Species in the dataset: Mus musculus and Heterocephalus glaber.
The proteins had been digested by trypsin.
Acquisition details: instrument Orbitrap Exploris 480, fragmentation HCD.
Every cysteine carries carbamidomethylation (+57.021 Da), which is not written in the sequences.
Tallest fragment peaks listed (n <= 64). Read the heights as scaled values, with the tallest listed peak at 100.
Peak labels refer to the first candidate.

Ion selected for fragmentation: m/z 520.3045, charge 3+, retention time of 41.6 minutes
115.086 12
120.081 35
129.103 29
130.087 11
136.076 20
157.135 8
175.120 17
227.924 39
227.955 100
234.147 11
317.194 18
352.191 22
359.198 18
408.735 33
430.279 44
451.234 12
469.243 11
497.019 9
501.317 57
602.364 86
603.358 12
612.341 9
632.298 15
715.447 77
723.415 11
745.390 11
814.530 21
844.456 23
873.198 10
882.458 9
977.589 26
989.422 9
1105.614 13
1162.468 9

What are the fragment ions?
136.076 imm(Y) | 175.120 y1 | 317.194 y3 | 430.279 y4 | 469.243 int PDKQ | 501.317 y5 | 602.364 y6 | 715.447 y7 | 723.415 y13(2+) | 745.390 b6 | 844.456 b7 | 977.589 y9

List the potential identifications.
IPDKQYVLTALAAR (secure)

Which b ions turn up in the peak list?
b6 and b7.

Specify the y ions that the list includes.
y1, y3, y4, y5, y6, y7, y9 and y13.

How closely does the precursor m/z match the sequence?
The calculated value is m/z 520.3032, and the resulting error is +2.4 ppm.

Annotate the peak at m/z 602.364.
For m/z 602.364, the assignment is y6: the last 6 residues (TALAAR), charge 1+.